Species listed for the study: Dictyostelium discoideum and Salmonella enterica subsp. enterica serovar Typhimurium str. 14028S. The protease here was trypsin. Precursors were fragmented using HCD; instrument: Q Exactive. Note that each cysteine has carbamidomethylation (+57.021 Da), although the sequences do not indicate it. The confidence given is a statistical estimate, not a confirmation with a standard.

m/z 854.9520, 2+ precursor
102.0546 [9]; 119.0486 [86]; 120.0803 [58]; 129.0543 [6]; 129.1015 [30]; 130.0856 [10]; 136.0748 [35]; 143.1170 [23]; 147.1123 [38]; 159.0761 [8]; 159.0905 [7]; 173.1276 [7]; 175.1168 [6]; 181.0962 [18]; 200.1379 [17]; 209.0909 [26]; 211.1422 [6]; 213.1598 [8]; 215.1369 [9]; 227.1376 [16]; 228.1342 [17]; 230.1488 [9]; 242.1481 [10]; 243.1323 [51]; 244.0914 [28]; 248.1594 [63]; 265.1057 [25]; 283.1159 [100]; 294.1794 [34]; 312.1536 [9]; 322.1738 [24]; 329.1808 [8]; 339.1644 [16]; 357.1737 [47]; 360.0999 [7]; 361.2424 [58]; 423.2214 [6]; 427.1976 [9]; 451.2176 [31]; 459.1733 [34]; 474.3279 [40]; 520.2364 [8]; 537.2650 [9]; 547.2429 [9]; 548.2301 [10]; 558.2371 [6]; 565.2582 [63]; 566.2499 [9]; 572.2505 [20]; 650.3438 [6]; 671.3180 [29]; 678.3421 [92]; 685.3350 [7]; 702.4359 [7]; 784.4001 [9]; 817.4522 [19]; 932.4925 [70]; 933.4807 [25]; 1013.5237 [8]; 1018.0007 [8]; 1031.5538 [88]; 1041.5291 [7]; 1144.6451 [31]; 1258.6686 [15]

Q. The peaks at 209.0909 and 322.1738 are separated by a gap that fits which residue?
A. Gap of 113.0829 observed, consistent with residue mass 113.0841 for leucine or isoleucine (L/I).

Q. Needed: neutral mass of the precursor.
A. 1707.889 Da, which is the difference m/z − 1.00728 multiplied by 2.

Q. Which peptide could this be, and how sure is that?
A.
- [-17.0265]-QPIENIVDDEVIITK (prob. 0.99)

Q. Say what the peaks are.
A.
y1 147.11
y2 248.16
y3 361.24
y4 474.33
y6 702.44
y7 817.45
y8 932.49
y9 1031.55
y10 1144.65
y11 1258.67
b2 209.09
b3 322.17
b4 451.22
b5 565.26
b6 678.34
y1-H2O 129.10
y1-NH3 130.09
y2-H2O 230.15
b5-H2O 547.24
b5-NH3 548.23
a2 181.10
a3 294.18
a4 423.22
a5 537.27
a6 650.34
int(NI-CO) 200.14
int(PI) 211.14
int(IV) 213.16
int(IT) 215.14
int(NI) 228.13
int(IE) 243.13
int(EN) 244.09
int(IEN-H2O) 339.16
int(IEN) 357.17
int(DDE) 360.10
int(VDDE) 459.17
E immonium 102.05

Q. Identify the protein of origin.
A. Coiled-coil domain-containing protein 86 (DDB_G0268762, Q55ET2, Dictyostelium discoideum), residues 112 to 126.